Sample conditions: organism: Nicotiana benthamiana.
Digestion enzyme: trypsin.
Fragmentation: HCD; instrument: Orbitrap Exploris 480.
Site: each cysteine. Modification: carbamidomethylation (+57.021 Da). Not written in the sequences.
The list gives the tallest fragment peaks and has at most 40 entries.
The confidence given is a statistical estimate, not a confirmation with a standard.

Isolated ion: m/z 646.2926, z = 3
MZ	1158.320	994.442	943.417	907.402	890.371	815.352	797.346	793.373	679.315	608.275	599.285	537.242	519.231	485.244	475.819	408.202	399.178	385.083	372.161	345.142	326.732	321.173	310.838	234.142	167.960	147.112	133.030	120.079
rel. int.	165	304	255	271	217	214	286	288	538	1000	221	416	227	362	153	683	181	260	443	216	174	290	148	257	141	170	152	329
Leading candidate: FSHLNSEQSNNAAESSSK 99%
PTMs: none
Molecular formula: C78H121N25O33
Monoisotopic mass: 1935.8559 Da
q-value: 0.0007
Precursor neutral mass: 1935.856 Da
Residues the ladder does not order: F1-H3, S6-E7
Identified fragments:
imm. F	120.079
y1	147.112
y2	234.142
y3	321.173
b3	372.161
b7-H2O++	399.178
y4	408.202
b4	485.244
y5-H2O	519.231
y5	537.242
b5	599.285
y6	608.275
y7	679.315
y8	793.373
b7-H2O	797.346
b7	815.352
y9-NH3	890.371
y9	907.402
b8	943.417
y10	994.442